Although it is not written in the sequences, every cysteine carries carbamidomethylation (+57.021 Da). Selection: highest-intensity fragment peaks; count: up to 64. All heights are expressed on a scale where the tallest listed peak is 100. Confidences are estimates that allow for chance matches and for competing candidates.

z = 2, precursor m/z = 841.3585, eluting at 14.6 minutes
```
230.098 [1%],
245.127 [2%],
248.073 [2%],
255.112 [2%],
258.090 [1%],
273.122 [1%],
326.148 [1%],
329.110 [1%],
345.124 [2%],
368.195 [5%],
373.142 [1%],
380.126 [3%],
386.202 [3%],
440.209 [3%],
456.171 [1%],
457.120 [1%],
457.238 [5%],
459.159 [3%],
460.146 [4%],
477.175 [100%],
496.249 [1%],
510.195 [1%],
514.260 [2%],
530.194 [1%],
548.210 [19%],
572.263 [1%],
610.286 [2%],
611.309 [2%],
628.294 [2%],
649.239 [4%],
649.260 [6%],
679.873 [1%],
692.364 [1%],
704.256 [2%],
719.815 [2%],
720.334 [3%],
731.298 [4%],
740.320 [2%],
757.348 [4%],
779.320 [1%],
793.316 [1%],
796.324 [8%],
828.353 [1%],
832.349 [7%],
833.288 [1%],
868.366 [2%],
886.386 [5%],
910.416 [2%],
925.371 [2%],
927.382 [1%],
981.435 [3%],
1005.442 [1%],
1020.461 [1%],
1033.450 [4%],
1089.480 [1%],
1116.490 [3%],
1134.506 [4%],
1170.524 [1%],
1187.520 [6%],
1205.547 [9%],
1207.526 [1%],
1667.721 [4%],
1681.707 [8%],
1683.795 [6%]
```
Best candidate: NASLAGNEEFTAPCSN (confident, 99%)
Modified residues: only the fixed ones | Formula: C68H104N20O28S | Mass error: -1.5 ppm | Share of listed intensity explained: 81% | Organism: Akkermansia muciniphila | Precursor neutral mass: 1680.702 Da | Peptide ends: one end was not made by the enzyme | Order not fixed by the main ion series: N1-S3, C14-N16
Annotation: {"477.175": "y4", "548.210": "y5", "1205.547": "b12", "796.324": "y7", "1681.707": "parent", "832.349": "parent-H2O++", "649.260": "y6", "1187.520": "b12-H2O", "886.386": "b9", "457.238": "b5", "368.195": "b4-H2O", "1033.450": "b10", "757.348": "b8", "460.146": "y4-NH3", "1134.506": "b11", "380.126": "y3", "1116.490": "b11-H2O", "386.202": "b4", "440.209": "b5-NH3", "459.159": "y4-H2O", "740.320": "b8-NH3", "345.124": "PCS internal", "610.286": "b7-H2O", "925.371": "y8", "514.260": "b6", "255.112": "b3-H2O", "868.366": "b9-H2O", "628.294": "b7", "245.127": "a3", "530.194": "y5-H2O", "273.122": "b3", "496.249": "b6-H2O", "258.090": "PC internal"}

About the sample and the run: Sample source (organism): Akkermansia muciniphila ATCC BAA-835. Conditions of this sample: strain: ATCC BAA-835; treatment: monoculture; medium: BHI base medium; material: cell pellet; time: 24 h. The sample was digested using trypsin. Analysis was carried out on timsTOF Pro.